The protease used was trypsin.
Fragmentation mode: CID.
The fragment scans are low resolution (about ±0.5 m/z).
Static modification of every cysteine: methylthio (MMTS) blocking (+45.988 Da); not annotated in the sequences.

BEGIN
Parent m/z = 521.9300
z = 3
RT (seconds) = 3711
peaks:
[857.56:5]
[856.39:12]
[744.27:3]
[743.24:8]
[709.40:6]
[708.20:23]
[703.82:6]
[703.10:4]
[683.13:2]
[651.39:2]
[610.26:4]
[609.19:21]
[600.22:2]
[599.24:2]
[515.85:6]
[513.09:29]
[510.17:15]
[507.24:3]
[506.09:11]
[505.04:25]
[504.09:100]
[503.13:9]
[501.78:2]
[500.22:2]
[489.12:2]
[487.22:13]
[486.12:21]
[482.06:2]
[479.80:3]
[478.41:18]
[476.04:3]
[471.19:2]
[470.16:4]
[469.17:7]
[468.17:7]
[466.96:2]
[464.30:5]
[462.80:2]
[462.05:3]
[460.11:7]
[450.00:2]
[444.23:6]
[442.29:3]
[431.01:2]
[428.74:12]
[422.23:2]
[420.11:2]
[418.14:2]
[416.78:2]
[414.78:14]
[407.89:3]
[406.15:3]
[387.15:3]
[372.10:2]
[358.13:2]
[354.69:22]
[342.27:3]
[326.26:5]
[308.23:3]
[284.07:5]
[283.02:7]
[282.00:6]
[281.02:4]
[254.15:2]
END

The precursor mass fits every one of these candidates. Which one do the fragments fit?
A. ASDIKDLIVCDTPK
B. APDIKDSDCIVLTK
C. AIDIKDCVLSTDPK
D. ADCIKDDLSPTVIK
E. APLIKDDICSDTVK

ASDIKDLIVCDTPK, option A. In terms of matched b and y ions, the counts are 12 for A, 4 for B, 2 for C, 3 for D and 5 for E.

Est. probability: 99%
Peak annotations: 708.20: y6+; 354.69: y6++; 609.19: y5+; 478.41: b9++; 428.74: b8++; 856.39: b8+; 743.24: b7+; 460.11: y4+; 857.56: b8+ M+1; 387.15: b4+; 744.27: b7+ M+1